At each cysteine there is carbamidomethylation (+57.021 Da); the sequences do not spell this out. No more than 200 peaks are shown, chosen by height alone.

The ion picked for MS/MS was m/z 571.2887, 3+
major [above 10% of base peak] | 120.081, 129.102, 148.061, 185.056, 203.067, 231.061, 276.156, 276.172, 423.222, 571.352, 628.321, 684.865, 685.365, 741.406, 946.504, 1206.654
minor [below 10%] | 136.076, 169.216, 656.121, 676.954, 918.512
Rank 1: DDILRFGTEELFKE (0.90)
Modifications: none | Elemental formula: C77H118N18O26 | Precursor error: -1.3 ppm | Share of listed intensity explained: 46% | Cleavages seen: 6 of 13 | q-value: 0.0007 | Species: Trichoplusia ni | Precursor neutral mass: 1710.844 Da | Order taken from the database: R5-L11
Explained peaks: 120.081 (imm(F)), 148.061 (y1), 203.067 (a2), 231.061 (b2), 276.156 (y2), 276.172 (int(FK)), 423.222 (y3), 628.321 (y10++), 684.865 (y11++), 685.365 (y11++ iso1), 741.406 (y12++)

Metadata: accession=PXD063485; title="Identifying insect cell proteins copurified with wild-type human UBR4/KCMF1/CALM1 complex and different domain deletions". Source species: Trichoplusia ni. Experimental condition: strain: High Five cells; material: purified recombinant human UBR4/KCMF1/CALM1 complex with copurified insect proteins; extract: HisTrap affinity and size-exclusion purification. Proteins were subjected to digestion with Asp-N. The instrument in this experiment was Orbitrap Exploris 480; ions were fragmented by HCD.